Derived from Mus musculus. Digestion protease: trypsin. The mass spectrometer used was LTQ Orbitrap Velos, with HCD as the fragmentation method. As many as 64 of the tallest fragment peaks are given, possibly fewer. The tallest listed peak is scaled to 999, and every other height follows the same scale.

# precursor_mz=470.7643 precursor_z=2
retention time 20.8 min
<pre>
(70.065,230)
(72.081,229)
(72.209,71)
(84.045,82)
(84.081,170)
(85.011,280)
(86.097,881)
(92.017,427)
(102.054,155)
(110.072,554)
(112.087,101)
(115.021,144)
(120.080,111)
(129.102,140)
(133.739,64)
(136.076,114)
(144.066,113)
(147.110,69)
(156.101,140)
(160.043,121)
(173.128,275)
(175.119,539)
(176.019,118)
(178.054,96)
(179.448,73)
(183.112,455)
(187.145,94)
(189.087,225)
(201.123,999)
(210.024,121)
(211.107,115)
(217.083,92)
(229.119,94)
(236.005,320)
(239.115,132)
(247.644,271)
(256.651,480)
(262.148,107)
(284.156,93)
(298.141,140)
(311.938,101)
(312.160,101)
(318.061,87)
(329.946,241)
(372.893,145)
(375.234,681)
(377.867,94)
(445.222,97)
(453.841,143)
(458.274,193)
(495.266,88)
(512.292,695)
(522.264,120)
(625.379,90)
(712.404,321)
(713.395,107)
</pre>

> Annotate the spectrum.
175.12 = y1; 375.23 = y3; 512.29 = y4; 256.65 = y4^2; 625.38 = y5; 712.40 = y6; 229.12 = b2; 495.27 = y4-NH3; 247.64 = y4-H2O^2; 211.11 = b2-H2O; 298.14 = b3-H2O; 102.05 = a1; 201.12 = a2; 239.12 = int. HT; 72.08 = V immonium; 84.05 = E-H2O immonium; 86.10 = L/I immonium; 110.07 = H immonium; 112.09 = R-NH3 immonium; 713.40 = y6 13C

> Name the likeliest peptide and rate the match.
EVSIHTVR
Estimated confidence: very high, 99%

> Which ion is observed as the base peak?
m/z 201.123 is assigned as a2, that is, the first 2 residues (EV), charge 1+, minus CO.

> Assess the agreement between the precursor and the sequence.
The theoretical value, m/z 470.7642, yields a relative error of +0.3 ppm.

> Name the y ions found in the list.
y1, y3, y4, y5 and y6.